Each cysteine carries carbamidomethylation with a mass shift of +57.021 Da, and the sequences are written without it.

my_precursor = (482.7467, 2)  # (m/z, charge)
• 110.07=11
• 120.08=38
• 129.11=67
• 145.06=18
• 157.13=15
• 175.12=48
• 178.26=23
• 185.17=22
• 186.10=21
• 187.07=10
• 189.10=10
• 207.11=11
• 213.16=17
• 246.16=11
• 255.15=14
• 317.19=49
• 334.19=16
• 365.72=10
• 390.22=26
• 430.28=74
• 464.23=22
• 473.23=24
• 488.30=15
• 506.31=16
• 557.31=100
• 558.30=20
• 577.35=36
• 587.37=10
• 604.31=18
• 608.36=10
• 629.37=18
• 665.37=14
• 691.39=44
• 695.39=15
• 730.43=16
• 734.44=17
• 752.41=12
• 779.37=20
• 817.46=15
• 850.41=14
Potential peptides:
#1 SGENFIAAR: almost certain
Mods: none
Elemental formula: C41H65N13O14
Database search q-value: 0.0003
From protein: Probable O-acetylhomoserine sulfhydrylase protein (RHE_CH01577, Q2K9V7)
Protein positions: 101-109
Organism: Rhizobium etli
Stretches of unproven order: S1-G2
Peak annotations: 120.08 is F immonium; 145.06 is b2; 175.12 is y1; 246.16 is y2; 317.19 is y3; 430.28 is y4; 577.35 is y5; 691.39 is y6

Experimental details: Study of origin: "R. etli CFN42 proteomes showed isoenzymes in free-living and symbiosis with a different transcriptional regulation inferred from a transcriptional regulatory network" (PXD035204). In terms of species, the sample is from Rhizobium etli CFN 42. Sample details: strain: CFN42; material: free-living cells; setting: free-living culture; time: 6 h growth; medium: minimal medium with ammonium chloride and succinate. Enzyme used for proteolysis: trypsin. Fragmentation was carried out by HCD, with LTQ as the instrument.